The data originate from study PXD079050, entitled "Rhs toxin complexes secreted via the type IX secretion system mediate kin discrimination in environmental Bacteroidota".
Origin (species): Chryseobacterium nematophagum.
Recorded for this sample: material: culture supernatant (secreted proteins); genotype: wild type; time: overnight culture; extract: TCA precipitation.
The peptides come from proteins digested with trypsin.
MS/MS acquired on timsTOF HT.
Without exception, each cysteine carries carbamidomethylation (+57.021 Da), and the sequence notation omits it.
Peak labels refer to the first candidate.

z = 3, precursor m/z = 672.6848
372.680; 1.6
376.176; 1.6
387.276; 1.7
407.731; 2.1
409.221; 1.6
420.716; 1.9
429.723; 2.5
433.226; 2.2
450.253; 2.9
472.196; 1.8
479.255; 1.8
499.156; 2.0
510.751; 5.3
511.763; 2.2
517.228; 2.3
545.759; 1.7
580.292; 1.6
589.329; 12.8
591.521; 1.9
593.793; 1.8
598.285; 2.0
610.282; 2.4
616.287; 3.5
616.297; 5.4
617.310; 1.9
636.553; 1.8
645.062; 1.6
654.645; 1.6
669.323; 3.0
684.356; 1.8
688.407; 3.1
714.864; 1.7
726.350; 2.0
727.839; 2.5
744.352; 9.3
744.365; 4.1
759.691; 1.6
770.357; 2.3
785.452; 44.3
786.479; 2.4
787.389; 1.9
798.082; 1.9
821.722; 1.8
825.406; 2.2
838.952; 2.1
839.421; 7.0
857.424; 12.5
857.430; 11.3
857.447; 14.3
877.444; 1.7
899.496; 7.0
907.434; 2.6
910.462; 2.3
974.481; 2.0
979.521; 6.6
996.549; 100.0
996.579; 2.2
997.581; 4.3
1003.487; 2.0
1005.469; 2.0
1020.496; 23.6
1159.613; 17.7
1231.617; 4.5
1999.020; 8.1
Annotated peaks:
mz,ion
372.680,b7 2+
387.276,y3
420.716,b8-NH3 2+
450.253,y8 2+
510.751,b9 2+
517.228,b5
589.329,y5
598.285,b6-H2O
610.282,internal PNPVSD
616.297,b6
688.407,y6
726.350,b7-H2O
744.352,b7
785.452,y7
839.421,b8-H2O
857.430,b8
899.496,y8
979.521,y9-NH3
996.549,y9
1003.487,b9-NH3
1020.496,b9
1159.613,y10
1231.617,b11
Peptide call: GSKDEVQLYPNPVSDVLR
Posterior probability: 99%
Also possible: none
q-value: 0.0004
Termini: one end was not made by the enzyme
Residues whose order the peaks leave open: G1-E5, S14-D15, V16-R18